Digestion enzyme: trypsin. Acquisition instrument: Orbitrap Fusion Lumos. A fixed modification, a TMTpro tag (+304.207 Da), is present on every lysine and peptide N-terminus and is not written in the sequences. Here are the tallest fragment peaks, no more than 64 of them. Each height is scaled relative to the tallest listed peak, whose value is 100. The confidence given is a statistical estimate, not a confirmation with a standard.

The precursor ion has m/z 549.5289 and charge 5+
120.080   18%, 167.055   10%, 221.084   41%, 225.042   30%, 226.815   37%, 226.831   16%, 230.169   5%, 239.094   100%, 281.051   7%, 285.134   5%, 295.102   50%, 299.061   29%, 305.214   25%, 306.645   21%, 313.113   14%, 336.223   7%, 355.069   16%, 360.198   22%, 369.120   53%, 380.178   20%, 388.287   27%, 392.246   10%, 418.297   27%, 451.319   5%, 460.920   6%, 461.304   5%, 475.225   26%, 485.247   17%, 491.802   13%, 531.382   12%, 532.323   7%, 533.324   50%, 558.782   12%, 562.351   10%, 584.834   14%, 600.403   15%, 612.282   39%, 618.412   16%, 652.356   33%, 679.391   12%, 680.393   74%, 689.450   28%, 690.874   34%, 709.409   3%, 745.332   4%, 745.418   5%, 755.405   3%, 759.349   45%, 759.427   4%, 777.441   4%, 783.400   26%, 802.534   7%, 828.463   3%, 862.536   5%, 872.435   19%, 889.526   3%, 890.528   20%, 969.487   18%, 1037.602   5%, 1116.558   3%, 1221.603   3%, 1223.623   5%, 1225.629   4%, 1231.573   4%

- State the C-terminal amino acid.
  Arginine, i.e. R.

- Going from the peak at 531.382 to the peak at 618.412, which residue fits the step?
  The gap comes to 87.030. The residue that fits is serine (S), residue mass 87.032.

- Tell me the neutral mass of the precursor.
  It comes to 2742.608 Da, via (m/z − 1.00728) × 5.

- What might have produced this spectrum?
  LISALEKPDADFDKLR
Conf.: very strong, 99%
Could also be: -

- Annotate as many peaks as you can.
  y5²⁺ 491.802, y7²⁺ 584.834, y9²⁺ 690.874, y9³⁺ 460.920, y13³⁺ 709.409, b1 418.297, b2 531.382, b3 618.412, b4 689.450, b5 802.534, b3-H2O 600.403, imm. F 120.080, whole tag 305.214
Further peaks fit a co-eluting peptide: LDFPLFHDQGR (3+, m/z 550.30): y3 360.198, y4 475.225, b2 533.324, y5 612.282, b3 680.393, y6 759.349, b4 777.441, y7 872.435, b5 890.528, y8 969.487, b6 1037.602, y9 1116.558